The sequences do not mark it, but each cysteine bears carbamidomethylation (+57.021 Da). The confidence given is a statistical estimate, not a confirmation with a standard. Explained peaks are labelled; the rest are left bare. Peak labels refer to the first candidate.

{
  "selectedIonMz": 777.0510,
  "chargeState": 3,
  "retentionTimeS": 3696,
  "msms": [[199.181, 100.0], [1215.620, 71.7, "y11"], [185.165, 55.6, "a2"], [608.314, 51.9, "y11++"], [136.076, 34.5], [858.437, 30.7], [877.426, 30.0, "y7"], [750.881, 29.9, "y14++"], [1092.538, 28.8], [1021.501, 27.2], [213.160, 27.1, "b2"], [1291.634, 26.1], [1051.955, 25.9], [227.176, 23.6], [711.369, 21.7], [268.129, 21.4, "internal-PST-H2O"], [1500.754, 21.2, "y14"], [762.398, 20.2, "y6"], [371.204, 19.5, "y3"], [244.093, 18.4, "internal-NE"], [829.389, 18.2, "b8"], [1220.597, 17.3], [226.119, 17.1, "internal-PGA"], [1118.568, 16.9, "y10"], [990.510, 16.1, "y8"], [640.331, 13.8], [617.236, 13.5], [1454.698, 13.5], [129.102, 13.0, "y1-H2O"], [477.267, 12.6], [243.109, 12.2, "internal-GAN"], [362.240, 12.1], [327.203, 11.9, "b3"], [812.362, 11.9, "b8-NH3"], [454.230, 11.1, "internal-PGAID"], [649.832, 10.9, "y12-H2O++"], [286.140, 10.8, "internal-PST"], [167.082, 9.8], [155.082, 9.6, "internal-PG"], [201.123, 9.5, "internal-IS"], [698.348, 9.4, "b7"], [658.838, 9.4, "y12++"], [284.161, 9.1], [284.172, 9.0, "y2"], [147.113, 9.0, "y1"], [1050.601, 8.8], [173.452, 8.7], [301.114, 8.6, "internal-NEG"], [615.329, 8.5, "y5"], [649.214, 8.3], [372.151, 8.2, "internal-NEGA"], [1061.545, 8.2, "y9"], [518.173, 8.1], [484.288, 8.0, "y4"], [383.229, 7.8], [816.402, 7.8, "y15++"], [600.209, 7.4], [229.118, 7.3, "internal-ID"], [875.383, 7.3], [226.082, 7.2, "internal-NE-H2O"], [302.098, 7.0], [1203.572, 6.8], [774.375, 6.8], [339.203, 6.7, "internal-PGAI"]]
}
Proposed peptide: LVNEGANMPSTPGAIDFMISHK (99%)
Molecular formula: C101H161N27O32S2 | Theoretical neutral mass: 2328.1242 Da | Matched intensity: 56% | Protein match: Glutamate dehydrogenase (gdhA, A0AA86APJ3) | Taxon: Sulfurospirillum multivorans | Precursor neutral mass: 2328.131 Da
Likely interfering peptide: IIGDETDMYAQAYFAYDSKK [z=3] - b2 227.176, y3 362.240, y4 477.267, y5 640.331, y6 711.369, y7 858.437, b8 875.383, y8 1021.501, y9 1092.538, y10 1220.597, y11 1291.634, y12 1454.698

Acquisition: Organisms in this study: Sulfurospirillum multivorans and Sulfurospirillum cavolei NBRC 109482. Sample details: material: cells; extract: crude extract, short SDS gel cleanup. Cleaved with trypsin. The measurements used Orbitrap Fusion as the mass spectrometer and HCD for fragmentation.